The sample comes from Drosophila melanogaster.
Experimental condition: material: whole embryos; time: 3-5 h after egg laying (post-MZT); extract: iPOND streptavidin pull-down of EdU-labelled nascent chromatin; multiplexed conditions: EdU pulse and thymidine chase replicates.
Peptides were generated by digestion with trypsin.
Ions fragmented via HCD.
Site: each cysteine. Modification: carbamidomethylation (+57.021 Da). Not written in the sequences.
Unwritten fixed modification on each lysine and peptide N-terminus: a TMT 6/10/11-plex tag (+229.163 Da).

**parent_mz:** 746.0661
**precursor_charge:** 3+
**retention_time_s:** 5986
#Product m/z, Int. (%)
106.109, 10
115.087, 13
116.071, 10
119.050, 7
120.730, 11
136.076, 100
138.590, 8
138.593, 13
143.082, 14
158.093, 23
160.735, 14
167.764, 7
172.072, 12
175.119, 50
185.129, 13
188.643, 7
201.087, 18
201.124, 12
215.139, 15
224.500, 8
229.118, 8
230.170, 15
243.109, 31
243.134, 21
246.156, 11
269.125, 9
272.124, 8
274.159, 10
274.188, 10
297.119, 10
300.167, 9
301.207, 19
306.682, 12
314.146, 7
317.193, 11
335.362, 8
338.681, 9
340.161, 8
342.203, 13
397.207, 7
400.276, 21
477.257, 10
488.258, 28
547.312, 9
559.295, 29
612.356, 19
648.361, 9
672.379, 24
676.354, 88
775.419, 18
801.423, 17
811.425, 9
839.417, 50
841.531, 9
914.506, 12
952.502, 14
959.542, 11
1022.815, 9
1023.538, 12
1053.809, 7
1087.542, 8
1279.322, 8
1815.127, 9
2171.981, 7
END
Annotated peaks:
115.087: AA-28 internal
136.076: imm. Y
143.082: AA internal
158.093: y_1-17
172.072: GN internal
175.119: y_1
185.129: LA internal
201.087: AE internal
201.124: EV-28 internal
215.139: LE-28 internal
229.118: EV internal
230.170: whole tag
243.109: AGN internal
243.134: LE internal
246.156: y_2
272.124: AAE internal
300.167: y_3-17
301.207: b_1
314.146: AGNA internal
317.193: y_3
342.203: EVL internal
400.276: b_2
488.258: y_5
547.312: b_3
559.295: y_6
612.356: b_4-64
648.361: a_4
672.379: y_7
676.354: b_4
775.419: b_5-64
801.423: y_8
811.425: a_5
839.417: b_5
914.506: y_9
952.502: b_6
959.542: b_7-64
1023.538: b_7
Suggested sequence: AVM(+15.99)EYLAAEVLELAGNAAR
Reliability: secure, 99%
Modifications: oxidation on M3; Error: -0.3 ppm; Matched intensity: 76%; Bond coverage: 15 of 18; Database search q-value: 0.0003; Observed mass: 2235.176 Da